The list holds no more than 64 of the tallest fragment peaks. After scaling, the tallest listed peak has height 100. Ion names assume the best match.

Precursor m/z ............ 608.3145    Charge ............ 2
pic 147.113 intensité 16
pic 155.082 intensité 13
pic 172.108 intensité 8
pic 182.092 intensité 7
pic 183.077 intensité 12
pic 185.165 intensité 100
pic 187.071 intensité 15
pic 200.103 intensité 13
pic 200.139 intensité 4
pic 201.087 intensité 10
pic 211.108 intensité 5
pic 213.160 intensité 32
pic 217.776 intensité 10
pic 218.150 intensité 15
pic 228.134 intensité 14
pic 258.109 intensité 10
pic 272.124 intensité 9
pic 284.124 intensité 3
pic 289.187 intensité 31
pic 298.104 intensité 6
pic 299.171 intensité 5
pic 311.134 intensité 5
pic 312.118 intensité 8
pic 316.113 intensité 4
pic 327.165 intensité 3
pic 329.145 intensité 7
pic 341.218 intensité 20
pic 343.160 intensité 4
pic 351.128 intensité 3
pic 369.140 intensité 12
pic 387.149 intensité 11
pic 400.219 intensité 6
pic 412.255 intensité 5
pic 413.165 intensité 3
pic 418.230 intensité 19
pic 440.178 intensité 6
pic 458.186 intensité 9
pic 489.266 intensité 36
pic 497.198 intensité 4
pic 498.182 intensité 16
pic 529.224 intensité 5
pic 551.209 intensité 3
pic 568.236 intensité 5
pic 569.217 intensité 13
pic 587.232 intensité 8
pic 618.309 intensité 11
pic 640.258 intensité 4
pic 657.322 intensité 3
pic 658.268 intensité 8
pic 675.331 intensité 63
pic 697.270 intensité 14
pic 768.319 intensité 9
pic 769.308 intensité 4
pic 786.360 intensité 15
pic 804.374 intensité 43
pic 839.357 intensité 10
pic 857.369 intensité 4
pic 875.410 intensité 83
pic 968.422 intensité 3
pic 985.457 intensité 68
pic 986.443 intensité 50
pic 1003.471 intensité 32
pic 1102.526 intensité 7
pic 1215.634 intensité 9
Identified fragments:
| m/z | ion |
|---|---|
| 185.165 | a(2) |
| 875.410 | y(9) |
| 985.457 | y(10)-H2O |
| 675.331 | y(7) |
| 986.443 | y(10)-NH3 |
| 804.374 | y(8) |
| 489.266 | y(5) |
| 213.160 | b(2) |
| 1003.471 | y(10) |
| 289.187 | y(3) |
| 341.218 | b(3) |
| 418.230 | y(4) |
| 147.113 | y(1) |
| 187.071 | int. EG |
| 218.150 | y(2) |
| 786.360 | y(8)-H2O |
| 228.134 | int. VQ |
| 200.103 | int. QA |
| 183.077 | int. AE-H2O |
| 387.149 | int. AEGE |
| 618.309 | y(6) |
| 201.087 | int. AE |
| 258.109 | int. AEG |
| 272.124 | int. AEA |
| 172.108 | int. QA-CO |
| 329.145 | int. QAE |
| 298.104 | int. EGE-H2O |
| 400.219 | y(4)-H2O |
| 412.255 | b(4) |
| 299.171 | int. VQA |
| 311.134 | int. QAE-H2O |
| 316.113 | int. EGE |
| 343.160 | int. AEAA |
| 200.139 | y(2)-H2O |
| 657.322 | y(7)-H2O |
Call: IVQAEGEAEAAK
Confidence: confident, 99%
Modified residues: none
Chemical formula: C51H86N14O20
Calculated monoisotopic mass: 1214.6143 Da
Error: +0.1 ppm
Matched intensity: 79%
Bonds covered: 10 of 11
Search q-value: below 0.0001
Source protein: Prohibitin-2 (PHB2, Q99623)
Position in protein: 225-236
Neutral mass: 1214.614 Da

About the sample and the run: Species sampled: Homo sapiens. Sample conditions: material: cells; extract: streptavidin pull-down of biotinylated proteins. The protease used was trypsin. The peptides were measured on Q Exactive HF. Charge deconvolution was applied to those fragments whose charge was readable.